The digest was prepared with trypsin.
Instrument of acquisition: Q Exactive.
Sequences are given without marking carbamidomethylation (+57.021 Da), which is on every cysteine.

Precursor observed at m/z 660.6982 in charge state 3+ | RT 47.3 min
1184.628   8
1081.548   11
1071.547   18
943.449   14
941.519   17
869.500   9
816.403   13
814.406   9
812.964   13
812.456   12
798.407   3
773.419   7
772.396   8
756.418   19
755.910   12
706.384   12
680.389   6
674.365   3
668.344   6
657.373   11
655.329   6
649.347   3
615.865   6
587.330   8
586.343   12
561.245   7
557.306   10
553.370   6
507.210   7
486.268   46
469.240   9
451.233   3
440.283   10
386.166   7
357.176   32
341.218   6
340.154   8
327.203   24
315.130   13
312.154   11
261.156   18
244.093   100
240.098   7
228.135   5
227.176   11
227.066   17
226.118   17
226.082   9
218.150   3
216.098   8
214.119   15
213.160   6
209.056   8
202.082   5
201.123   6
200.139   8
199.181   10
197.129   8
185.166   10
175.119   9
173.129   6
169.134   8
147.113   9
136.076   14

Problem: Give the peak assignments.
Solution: 147.113 = y1 +K, 261.156 = y2 +N, 486.268 = y4 +PQ, 557.306 = y5 +A, 814.406 = y7 +EQ, 943.449 = y8 +E, 1071.547 = y9 +K, 1184.628 = y10 +L, 706.384 = y12²⁺ +NL, 755.910 = y13²⁺ +V, 812.456 = y14²⁺ +I, 244.093 = b2 +DQ, 357.176 = b3 +L, 469.240 = y4-NH3, 226.082 = b2-H2O, 227.066 = b2-NH3, 340.154 = b3-NH3, 216.098 = a2, 185.166 = int. IV-CO, 199.181 = int. LI-CO, 200.139 = int. NL-CO, 213.160 = int. IV, 214.119 = int. VN, 226.118 = int. PQ, 227.176 = int. LI, 228.135 = int. NL, 327.203 = int. IVN, 341.218 = int. NLL, 756.418 = y13²⁺ iso1, 812.964 = y14²⁺ iso1

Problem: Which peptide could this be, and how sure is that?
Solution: DQLIVNLLKEEQAPQNK
Certainty: very high, 99%

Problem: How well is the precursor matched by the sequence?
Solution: theoretical_mz=660.6969; error=+2.0 ppm.

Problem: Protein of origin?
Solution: L-lactate dehydrogenase A chain (Ldha, P06151), residues 6 to 22.

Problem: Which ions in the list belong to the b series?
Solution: b2 and b3.

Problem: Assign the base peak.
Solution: The peak at m/z 244.093 is assigned to b2, which represents the first 2 residues (DQ), charge 1+.